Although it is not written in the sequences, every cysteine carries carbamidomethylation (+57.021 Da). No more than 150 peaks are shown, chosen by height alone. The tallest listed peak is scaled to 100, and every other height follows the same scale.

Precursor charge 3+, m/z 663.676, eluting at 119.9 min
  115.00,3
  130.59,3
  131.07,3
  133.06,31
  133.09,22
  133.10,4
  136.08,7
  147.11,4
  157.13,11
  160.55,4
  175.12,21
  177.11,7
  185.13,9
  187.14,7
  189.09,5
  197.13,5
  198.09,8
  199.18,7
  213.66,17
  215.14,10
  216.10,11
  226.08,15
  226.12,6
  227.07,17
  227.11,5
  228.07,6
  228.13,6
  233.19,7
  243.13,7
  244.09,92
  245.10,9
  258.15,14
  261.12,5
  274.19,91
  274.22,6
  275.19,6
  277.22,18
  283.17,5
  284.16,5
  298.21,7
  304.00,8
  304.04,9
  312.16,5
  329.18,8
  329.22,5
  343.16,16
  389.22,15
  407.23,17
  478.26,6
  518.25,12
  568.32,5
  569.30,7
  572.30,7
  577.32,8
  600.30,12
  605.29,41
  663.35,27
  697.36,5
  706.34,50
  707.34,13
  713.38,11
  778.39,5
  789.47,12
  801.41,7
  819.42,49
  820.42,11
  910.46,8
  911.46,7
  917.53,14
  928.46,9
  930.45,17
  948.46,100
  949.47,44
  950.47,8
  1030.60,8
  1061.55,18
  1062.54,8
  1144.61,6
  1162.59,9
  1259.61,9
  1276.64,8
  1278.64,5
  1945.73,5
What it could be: {"DQVSGLLNTIELTSEDVR": "99%"}
Elemental formula: C83H141N23O33
Monoisotopic mass: 1988.0062 Da
Cleavages seen: 14 of 17
Protein match: Cell shape-determining protein MreB (mreB, A0AAI8MQJ2)
Organism: Helicobacter cinaedi
Residues whose order the peaks leave open: D1-Q2, S4-L6
Fragment annotation: [(175.12, "y1"), (274.19, "y2"), (389.22, "y3"), (518.25, "y4"), (605.29, "y5"), (706.34, "y6"), (819.42, "y7"), (948.46, "y8"), (1061.55, "y9"), (1162.59, "y10"), (1276.64, "y11"), (244.09, "b2"), (343.16, "b3"), (600.30, "b6"), (713.38, "b7"), (928.46, "b9"), (801.41, "y7-H2O"), (930.45, "y8-H2O"), (1259.61, "y11-NH3"), (226.08, "b2-H2O"), (227.07, "b2-NH3"), (910.46, "b9-H2O"), (216.10, "a2"), (187.14, "TI-CO internal"), (189.09, "TS internal"), (197.13, "TI-H2O internal"), (215.14, "TI internal"), (228.13, "QV internal"), (243.13, "IE internal"), (258.15, "SGL internal"), (329.18, "LNT internal"), (228.07, "b2-NH3 isotope"), (245.10, "b2 isotope"), (275.19, "y2 isotope"), (707.34, "y6 isotope"), (820.42, "y7 isotope"), (949.47, "y8 isotope"), (950.47, "y8 2nd isotope")]
Probably co-isolated: AIILQIVESTLK/2 at m/z 664.41, with y1 147.11, b2 185.13, b3 298.21, y5 577.32, y7 789.47, y8 917.53

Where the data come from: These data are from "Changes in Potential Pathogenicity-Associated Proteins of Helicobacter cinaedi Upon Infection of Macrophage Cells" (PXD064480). Sample from Helicobacter cinaedi CCUG 18818 = ATCC BAA-847. The sample: strain: ATCC BAA-847. Peptides were produced with trypsin as the protease. Spectra from Q Exactive HF.